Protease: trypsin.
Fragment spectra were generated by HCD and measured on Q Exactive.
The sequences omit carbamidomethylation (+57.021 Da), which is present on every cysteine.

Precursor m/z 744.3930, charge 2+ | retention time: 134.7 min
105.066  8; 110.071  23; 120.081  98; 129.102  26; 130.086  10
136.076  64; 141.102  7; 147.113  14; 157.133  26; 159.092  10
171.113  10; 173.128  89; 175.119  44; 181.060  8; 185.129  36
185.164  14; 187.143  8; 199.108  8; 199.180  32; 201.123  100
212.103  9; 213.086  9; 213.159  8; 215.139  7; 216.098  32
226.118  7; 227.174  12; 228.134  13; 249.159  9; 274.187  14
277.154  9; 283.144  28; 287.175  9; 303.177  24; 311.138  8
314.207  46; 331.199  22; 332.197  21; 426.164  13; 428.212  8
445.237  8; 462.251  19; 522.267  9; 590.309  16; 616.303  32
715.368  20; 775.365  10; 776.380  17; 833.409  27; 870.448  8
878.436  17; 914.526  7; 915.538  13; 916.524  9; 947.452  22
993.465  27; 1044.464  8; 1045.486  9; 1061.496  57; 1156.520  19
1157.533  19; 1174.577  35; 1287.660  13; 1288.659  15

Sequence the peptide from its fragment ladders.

The neutral mass calculated from the precursor m/z 744.3930 and charge 2+ is 1486.771 Da.

y ions read from the C-terminal end; the starting point is water plus a proton (19.018):
y1 175.119: +156.101 = R
y2 274.187: +99.068 = V
y4 462.251: +188.064 = a gap that could be G + M, or S + T
y5 590.309: +128.058 = Q
y6 776.380: +186.071 = W
y7 833.409: +57.029 = G
y8 947.452: +114.043 = N
y9 1061.496: +114.044 = N
y10 1174.577: +113.081 = L/I
y11 1287.660: +113.083 = L/I
The whole peptide (MH+) lies 200.12 above the last y ion, matching a gap that could be L/I + S, or T + V

In the b series, reading runs from the N-terminus and begins at a proton (1.007):
b2 201.123: +200.116 = a gap that could be L/I + S, or T + V
b3 314.207: +113.084 = L/I

Together the steps give [200.116 Da]LLNNGWQ[188.064 Da]VR, with each open stretch written as its mass. Read L as L or I.

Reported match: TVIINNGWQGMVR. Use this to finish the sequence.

200.116 = TV (calculated 200.116)
188.064 = GM (calculated 188.062)
Its calculated mass is 1486.771 Da, and the precursor gives 1486.771.

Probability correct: 99%
Fragment annotation:
175.119 y1
274.187 y2
462.251 y4
590.309 y5
776.380 y6
833.409 y7
947.452 y8
1061.496 y9
1174.577 y10
1287.660 y11
201.123 b2
314.207 b3
1044.464 y9-NH3
173.128 a2
159.092 Imm-W
1288.659 y11 M+1